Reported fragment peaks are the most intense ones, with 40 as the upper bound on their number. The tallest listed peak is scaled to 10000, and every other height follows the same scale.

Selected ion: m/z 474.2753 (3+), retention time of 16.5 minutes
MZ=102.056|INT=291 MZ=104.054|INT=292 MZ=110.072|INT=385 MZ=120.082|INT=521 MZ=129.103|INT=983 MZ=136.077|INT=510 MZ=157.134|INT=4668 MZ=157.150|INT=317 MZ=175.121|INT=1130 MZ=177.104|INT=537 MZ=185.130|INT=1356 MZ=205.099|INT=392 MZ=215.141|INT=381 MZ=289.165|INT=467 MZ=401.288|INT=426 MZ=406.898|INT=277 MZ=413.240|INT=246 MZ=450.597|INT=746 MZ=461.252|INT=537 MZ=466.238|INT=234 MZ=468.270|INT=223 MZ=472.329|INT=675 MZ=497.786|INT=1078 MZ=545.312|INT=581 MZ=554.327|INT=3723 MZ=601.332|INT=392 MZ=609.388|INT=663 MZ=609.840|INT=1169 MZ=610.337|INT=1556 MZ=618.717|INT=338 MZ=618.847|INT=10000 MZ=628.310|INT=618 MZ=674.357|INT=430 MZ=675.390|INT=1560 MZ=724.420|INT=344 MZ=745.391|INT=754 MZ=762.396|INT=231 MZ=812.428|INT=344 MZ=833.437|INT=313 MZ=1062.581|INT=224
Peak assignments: {"102.06": "imm. E", "110.07": "imm. H", "157.13": "a2", "175.12": "y1", "185.13": "b2", "401.29": "y3", "450.60": "y11^3", "466.24": "b8-H2O^2", "468.27": "precursor-H2O^3", "472.33": "y4", "497.79": "y8^2", "554.33": "y9^2", "609.39": "y5", "609.84": "y10-H2O^2", "610.34": "y10-NH3^2", "618.85": "y10^2", "675.39": "y11^2", "724.42": "y6", "812.43": "b7"}
Best match: ALELNRDHALIR (prob. 0.99)
Chemical formula: C61H105N21O18
Calculated monoisotopic mass: 1419.7946 Da
Mass error: +6.6 ppm
Bond coverage: 9 of 11
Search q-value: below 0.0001
Protein: Chaperone protein HtpG (htpG, A0A4P6HHB8)
Residues whose order the peaks leave open: N5-R6

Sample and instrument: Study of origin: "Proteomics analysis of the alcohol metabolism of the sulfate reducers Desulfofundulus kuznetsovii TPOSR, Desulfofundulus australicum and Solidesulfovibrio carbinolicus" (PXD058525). The sample: material: cells; genotype: wild type; treatment: electron donor: ethanol; dose: 20 mM; medium: sulfate basal medium with cobalt and vitamin B12; time: mid-exponential phase. Peptides were generated by digestion with trypsin. Instrument: Orbitrap Exploris 480, HCD.